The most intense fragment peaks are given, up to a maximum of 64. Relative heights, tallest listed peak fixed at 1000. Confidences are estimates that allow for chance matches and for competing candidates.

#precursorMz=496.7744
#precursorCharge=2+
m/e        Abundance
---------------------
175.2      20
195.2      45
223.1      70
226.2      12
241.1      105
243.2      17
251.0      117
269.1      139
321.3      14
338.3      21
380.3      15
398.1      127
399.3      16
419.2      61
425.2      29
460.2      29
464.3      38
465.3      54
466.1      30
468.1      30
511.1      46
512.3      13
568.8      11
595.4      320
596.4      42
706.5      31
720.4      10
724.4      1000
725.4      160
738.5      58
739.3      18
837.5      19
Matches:
- [+42.0106]-LIEIGSYR | 85%
Molecular formula: C45H73N11O14
Theoretical neutral mass: 991.5338 Da
Explained intensity: 78%
Backbone bonds with an ion: 5 of 7
Protein: Small ribosomal subunit protein uS13 (rpsM, P20282)
Location: 80-87
Taxon: Bacillus subtilis
Order taken from the database: L1-I2, I4-G5
Fragment assignments: 175.2 [y1], 241.1 [a2], 269.1 [b2], 338.3 [y2], 380.3 [b3-H2O], 398.1 [b3], 399.3 [b3 iso1], 425.2 [y3], 464.3 [y4-H2O], 465.3 [y4-NH3], 595.4 [y5], 596.4 [y5 iso1], 706.5 [y6-H2O], 724.4 [y6], 725.4 [y6 iso1]

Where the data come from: Sample species: Bacillus subtilis subsp. subtilis str. 168. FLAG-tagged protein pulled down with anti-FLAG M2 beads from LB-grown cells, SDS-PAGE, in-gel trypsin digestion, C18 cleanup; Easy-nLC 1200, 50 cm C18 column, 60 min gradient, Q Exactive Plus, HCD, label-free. Sample details: strain: 168; material: cells; medium: LB; extract: anti-FLAG affinity pull-down, in-gel tryptic digest. Digestion was done with trypsin. The mass spectrometer was Q Exactive Plus. Fragment tolerance: 0.5 m/z.